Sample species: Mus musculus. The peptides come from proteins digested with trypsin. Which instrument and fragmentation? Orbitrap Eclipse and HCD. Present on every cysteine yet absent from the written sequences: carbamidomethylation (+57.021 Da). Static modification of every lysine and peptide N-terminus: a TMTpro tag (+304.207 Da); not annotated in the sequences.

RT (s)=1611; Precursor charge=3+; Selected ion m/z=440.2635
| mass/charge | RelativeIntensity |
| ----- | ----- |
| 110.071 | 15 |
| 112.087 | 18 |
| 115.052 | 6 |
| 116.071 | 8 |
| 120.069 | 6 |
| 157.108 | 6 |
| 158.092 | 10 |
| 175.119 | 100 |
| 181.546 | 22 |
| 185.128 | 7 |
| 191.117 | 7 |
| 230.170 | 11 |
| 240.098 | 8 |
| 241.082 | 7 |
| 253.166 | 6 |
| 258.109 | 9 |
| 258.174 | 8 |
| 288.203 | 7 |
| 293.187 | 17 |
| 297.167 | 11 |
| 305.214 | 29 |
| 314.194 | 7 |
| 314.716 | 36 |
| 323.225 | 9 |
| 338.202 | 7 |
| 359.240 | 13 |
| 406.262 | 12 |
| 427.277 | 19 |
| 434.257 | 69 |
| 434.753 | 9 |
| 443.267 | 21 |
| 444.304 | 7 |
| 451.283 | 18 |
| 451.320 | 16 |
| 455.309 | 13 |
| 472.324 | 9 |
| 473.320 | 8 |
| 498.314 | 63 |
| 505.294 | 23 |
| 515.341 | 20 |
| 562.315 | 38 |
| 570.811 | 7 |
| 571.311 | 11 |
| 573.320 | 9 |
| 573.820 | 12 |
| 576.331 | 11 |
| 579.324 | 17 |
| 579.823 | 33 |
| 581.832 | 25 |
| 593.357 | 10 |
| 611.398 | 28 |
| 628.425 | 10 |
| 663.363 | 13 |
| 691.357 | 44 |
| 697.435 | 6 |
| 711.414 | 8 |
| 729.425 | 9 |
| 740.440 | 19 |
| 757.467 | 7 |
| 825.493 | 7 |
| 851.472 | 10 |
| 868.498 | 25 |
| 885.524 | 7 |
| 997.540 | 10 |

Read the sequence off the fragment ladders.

A precursor at m/z 440.2635 with charge 3+ means a neutral mass of 1317.769 Da.

In the y series, reading runs from the C-terminus and begins at water plus a proton (19.018):
y1 175.119: +156.101 = R
y3 444.304: +269.185 = a gap that could be L/I + R
y4 515.341: +71.037 = A
y5 628.425: +113.084 = L/I
y6 757.467: +129.042 = E
y7 885.524: +128.057 = Q
MH+ minus the last y ion: 433.25 = E with the terminal +304.21

b ladder as read from the N-terminus, with a proton (1.007) as the base:
b1 434.257: +433.250 = E with the terminal +304.21
b2 562.315: +128.058 = Q
b3 691.357: +129.042 = E

The steps fix EQELA[gap 269.185]R, where a mass stands for residues that they leave open. Any L could be I.

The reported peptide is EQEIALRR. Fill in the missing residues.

269.185 = LR (calculated 269.185)
Calculated mass 1317.769 Da; observed 1317.769 Da.

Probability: 99%
Fragment annotation:
mz,ion
112.087,Imm-R-NH3
157.108,y1-H2O
158.092,y1-NH3
175.119,y1
185.128,int. IA
240.098,int. QE-H2O
258.109,int. QE
258.174,y4^2
305.214,whole tag
314.194,y2-NH3
314.716,y5^2
406.262,a1
427.277,y3-NH3
434.257,b1
434.753,y7-NH3^2
443.267,y7^2
444.304,y3
498.314,y4-NH3
515.341,y4
562.315,b2
611.398,y5-NH3
628.425,y5
663.363,a3
691.357,b3
740.440,y6-NH3
757.467,y6
868.498,y7-NH3
885.524,y7